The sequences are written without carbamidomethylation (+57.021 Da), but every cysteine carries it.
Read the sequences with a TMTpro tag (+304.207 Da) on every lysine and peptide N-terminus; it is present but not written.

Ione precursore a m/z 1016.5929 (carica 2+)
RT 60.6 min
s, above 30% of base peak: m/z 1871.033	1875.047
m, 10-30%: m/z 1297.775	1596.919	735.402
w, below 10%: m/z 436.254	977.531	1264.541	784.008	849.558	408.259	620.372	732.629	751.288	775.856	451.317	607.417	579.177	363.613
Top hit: MALDIEIATYRK, probability 0.99
Modifications: only the fixed ones | Elemental formula: C79[13C]14H156N18[15N]4O25S | Bonds covered: 6 of 11 | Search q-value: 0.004 | Precursor neutral mass: 2031.171 Da | Residues the ladder does not order: A2-L3, I5-E6, I7-Y10
Matched peaks:
| m/z | ion |
|---|---|
| 408.259 | a(1) |
| 436.254 | b(1) |
| 451.317 | y(1) |
| 607.417 | y(2) |
| 620.372 | b(3) |
| 735.402 | b(4) |
| 977.531 | b(6) |
| 1297.775 | y(8) |
| 1596.919 | y(11) |

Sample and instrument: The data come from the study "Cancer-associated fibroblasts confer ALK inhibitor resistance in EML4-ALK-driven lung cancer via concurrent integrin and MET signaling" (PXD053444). Derived from Homo sapiens. Proteins were cut into peptides with trypsin. Mass spectrometer used: Q Exactive.